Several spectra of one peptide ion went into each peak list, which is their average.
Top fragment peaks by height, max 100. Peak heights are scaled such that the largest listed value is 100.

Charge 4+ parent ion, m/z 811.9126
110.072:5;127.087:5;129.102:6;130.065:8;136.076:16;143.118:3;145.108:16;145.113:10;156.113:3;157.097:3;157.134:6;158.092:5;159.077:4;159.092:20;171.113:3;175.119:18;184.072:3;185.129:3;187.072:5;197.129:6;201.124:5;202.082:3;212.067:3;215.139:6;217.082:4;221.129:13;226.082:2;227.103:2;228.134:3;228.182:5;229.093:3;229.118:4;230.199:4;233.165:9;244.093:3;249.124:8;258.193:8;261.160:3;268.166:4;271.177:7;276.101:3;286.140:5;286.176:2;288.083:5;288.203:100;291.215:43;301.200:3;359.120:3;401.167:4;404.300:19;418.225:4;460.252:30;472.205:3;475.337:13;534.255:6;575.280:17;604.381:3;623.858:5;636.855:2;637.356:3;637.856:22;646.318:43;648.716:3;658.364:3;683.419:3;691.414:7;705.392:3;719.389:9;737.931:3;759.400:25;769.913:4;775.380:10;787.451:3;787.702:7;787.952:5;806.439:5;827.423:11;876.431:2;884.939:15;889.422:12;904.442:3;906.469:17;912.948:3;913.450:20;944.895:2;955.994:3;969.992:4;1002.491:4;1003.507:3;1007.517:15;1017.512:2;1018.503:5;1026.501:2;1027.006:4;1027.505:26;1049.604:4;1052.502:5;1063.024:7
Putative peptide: (+144.10)-IC(+57.02)DLENIK(+144.10)YTDDGLDALTFIADGDLR
Confidence: 0.99
Theoretical neutral mass: 3243.6213 Da | Intensity explained: 65% | Cleavages seen: 20 of 25 | Residues whose order the peaks leave open: D3-E5, I7-K8, I20-A21, G23-D24
Peak identities: {"immonium Y": 136.08, "int. GL-28": 143.12, "cleaved tag": 145.11, "int. AL-28": 157.13, "y1-17": 158.09, "int. DA-28": 159.08, "int. GL": 171.11, "y1": 175.12, "int. AL": 185.13, "int. DA": 187.07, "int. LT-18": 197.13, "int. DL-28": 201.12, "int. LT": 215.14, "int. TD": 217.08, "int. TF-28": 221.13, "int. EN-18": 226.08, "int. NI": 228.13, "int. DL": 229.12, "a1": 230.20, "int. FI-28": 233.17, "int. EN": 244.09, "int. TF": 249.12, "b1": 258.19, "int. FI": 261.16, "int. ALT-18": 268.17, "y2-17": 271.18, "int. DGL": 286.14, "int. ALT": 286.18, "int. DDG": 288.08, "y2": 288.20, "int. ADGD": 359.12, "int. DDGL": 401.17, "b2": 418.23, "y4": 460.25, "int. DLEN": 472.21, "y5": 575.28, "b8(2+)": 637.86, "b9(2+)": 719.39, "y7": 759.40, "b10(2+)": 769.91, "b5": 775.38, "b11(2+)": 827.42, "b12-17(2+)": 876.43, "b12(2+)": 884.94, "b6": 889.42, "y17(2+)": 904.44, "y8": 906.47, "b13(2+)": 913.45, "b14(2+)": 969.99, "y9": 1007.52, "b15-18(2+)": 1018.50, "b15(2+)": 1027.51, "b16(2+)": 1063.02}

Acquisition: Species: Plasmodium falciparum. Acquired with HCD fragmentation.